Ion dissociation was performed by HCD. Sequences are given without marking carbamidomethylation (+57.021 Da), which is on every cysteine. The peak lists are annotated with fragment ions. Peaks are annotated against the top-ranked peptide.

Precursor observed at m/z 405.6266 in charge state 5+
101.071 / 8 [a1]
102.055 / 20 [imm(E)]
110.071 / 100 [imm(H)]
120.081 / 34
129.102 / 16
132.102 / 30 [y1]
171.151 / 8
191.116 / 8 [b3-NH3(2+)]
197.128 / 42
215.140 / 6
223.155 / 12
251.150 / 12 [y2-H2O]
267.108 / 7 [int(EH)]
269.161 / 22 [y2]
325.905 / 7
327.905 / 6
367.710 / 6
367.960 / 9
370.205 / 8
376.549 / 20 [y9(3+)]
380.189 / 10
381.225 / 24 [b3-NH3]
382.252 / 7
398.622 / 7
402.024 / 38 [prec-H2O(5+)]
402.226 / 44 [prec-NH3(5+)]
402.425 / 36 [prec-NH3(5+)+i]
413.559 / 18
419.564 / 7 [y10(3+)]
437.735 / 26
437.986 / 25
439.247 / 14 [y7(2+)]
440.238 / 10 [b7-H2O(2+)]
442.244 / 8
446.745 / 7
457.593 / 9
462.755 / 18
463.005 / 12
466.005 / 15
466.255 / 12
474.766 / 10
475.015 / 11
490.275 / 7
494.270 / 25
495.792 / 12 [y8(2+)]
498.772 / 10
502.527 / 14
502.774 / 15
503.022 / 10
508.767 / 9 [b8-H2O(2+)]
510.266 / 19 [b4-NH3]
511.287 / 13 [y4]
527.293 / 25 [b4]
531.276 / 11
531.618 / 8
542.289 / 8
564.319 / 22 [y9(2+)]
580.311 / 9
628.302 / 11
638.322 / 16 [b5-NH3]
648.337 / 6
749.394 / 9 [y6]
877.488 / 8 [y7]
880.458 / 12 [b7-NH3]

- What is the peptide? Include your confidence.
  QLREQLEHIKTHELHL
How sure: high, 99%